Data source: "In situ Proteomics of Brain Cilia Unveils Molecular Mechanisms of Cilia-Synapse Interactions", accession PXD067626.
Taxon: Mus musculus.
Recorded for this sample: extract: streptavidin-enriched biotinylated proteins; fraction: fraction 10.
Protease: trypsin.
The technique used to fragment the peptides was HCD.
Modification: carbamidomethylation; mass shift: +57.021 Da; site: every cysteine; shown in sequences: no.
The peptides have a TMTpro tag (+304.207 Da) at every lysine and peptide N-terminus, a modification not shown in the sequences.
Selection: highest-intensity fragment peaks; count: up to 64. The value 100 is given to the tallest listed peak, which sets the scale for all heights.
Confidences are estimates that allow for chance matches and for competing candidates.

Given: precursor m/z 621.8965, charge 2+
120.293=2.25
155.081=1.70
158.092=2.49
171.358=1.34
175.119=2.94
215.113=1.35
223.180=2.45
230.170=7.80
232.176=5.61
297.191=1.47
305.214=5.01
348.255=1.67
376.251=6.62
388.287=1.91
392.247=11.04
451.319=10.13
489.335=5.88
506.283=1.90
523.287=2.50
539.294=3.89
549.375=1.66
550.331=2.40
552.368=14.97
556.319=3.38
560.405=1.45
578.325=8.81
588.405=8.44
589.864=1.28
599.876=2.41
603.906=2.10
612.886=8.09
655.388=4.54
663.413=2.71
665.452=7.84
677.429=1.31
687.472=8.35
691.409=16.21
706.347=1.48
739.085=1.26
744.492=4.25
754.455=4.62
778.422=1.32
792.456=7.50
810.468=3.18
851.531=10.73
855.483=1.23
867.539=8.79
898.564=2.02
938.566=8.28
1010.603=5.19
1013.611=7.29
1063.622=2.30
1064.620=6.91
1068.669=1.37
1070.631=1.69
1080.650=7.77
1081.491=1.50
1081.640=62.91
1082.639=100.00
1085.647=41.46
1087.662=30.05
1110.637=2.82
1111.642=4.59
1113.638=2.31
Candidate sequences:
1. ALVVGPGLGR (confidence 99%)
Modifications: only the fixed ones
Formula: C50[13C]7H100N14[15N]2O14
Monoisotopic mass: 1241.7780 Da
Matched intensity: 17%
Bond coverage: 7 of 9
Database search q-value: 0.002
From protein: ATP-dependent (S)-NAD(P)H-hydrate dehydratase (Naxd, Q9CZ42)
Position in protein: 143-152
Organism: Mus musculus
Neutral mass: 1241.778 Da
Peaks accounted for:
mz,ion
867.539,y9
588.405,b3
687.472,b4
612.886,parent-H2O++
376.251,b1
489.335,b2
305.214,intact tag
754.455,y8
655.388,y7
744.492,b5
539.294,y6-NH3
556.319,y6
175.119,y1
158.092,y1-NH3
898.564,b7
348.255,a1
560.405,a3
1068.669,b9
215.113,y2-NH3